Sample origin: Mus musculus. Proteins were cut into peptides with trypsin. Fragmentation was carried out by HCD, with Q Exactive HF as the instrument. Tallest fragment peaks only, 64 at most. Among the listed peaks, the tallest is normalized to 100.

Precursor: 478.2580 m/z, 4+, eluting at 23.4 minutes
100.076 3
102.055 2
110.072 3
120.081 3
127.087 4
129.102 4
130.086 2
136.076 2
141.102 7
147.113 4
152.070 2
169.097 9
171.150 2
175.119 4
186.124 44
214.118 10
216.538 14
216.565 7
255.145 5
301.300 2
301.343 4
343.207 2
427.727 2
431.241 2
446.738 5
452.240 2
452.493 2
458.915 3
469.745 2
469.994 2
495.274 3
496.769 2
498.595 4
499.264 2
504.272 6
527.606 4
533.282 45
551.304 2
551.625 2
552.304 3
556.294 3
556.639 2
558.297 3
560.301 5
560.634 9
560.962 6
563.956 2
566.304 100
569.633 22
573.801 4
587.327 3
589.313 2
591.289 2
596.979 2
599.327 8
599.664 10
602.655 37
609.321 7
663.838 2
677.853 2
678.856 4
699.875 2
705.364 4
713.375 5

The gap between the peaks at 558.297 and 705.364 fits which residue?
Gap: 147.067 | Match: phenylalanine (F) | Residue mass: 147.068

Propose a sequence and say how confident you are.
NVVSHRAPTSRFGSAAPR (firm, 99%)

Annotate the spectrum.
y16+++ 566.30; y15+++ 533.28; a2+ 186.12; b2+ 214.12; y17+++ M+1 599.66; AP internal 169.10; y17+++ 599.33; y12++ 609.32; AP-CO internal 141.10; y14+++ 504.27; y2-NH3+ 255.15; y11++ 573.80; y7+ 705.36; y13-NH3++ 678.86; y1+ 175.12; immonium F 120.08; y6+ 558.30; immonium H 110.07; b8++ 431.24; PTSRF internal 589.31; y3+ 343.21

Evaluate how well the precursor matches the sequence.
By calculation the m/z is 478.2580, which means an error of -0.1 ppm.

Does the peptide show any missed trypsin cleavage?
2 skipped, after R6 and R11.

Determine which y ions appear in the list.
y1, y3, y6, y7, y11, y12, y14, y15, y16 and y17.

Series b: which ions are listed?
b2 and b8.